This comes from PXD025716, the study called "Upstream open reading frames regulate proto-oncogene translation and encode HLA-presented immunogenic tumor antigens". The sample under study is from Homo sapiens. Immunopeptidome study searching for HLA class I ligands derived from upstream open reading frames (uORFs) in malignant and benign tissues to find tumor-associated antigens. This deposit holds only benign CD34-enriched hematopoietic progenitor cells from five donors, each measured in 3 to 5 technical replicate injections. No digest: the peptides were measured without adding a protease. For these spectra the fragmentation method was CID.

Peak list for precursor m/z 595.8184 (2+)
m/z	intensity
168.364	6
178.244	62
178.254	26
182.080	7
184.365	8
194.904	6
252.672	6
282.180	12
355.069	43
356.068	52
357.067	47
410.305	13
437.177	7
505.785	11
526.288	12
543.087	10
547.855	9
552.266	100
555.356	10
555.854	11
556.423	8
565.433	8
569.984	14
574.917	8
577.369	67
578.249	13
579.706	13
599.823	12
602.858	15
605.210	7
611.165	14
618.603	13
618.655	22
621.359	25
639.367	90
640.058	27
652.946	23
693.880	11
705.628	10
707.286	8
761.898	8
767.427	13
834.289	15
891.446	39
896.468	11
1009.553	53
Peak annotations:
y1 182.080
y4 552.266
y7 891.446
b5 526.288
b6 639.367
b7 767.427
b8 896.468
b9 1009.553
b3-H2O 282.180
b6-H2O 621.359
Shortlist:
#1 VSLPEIQELY | 99%
Modifications: none
Matched intensity: 36%
From protein: Lysine-specific demethylase 5B (KDM5B, Q9UGL1)
Protein positions: 1358-1367
Protein's organism: Homo sapiens
Neutral mass: 1189.622 Da